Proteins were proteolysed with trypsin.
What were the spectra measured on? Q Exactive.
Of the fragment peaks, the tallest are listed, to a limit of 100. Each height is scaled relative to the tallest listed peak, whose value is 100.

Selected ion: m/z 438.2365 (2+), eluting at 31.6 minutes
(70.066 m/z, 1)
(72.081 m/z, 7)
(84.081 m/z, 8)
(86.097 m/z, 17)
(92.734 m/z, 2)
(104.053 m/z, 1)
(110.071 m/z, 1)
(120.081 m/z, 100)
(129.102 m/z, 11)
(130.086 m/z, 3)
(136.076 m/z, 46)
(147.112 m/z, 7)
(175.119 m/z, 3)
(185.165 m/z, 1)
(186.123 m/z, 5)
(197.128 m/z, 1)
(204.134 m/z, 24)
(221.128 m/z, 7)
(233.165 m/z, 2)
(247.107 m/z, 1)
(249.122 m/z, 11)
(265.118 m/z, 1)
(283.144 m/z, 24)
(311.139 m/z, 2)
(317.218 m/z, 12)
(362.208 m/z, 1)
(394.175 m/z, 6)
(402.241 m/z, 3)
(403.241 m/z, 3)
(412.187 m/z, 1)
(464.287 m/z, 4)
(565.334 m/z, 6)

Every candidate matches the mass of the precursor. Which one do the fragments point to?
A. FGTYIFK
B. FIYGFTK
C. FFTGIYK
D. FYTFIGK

Pick D, FYTFIGK.

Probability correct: 0.99
Assignments:
ion	m/z
y1 +K	147.112
y2 +G	204.134
y3 +I	317.218
y4 +F	464.287
y5 +T	565.334
b2 +FY	311.139
b3 +T	412.187
y1-H2O	129.102
y1-NH3	130.086
y2-H2O	186.123
b3-H2O	394.175
a2	283.144
int TF-CO	221.128
int YT-H2O	247.107
int TF	249.122
int YT	265.118
int TFI	362.208
immonium K-NH3	84.081
immonium L/I	86.097
immonium F	120.081
immonium Y	136.076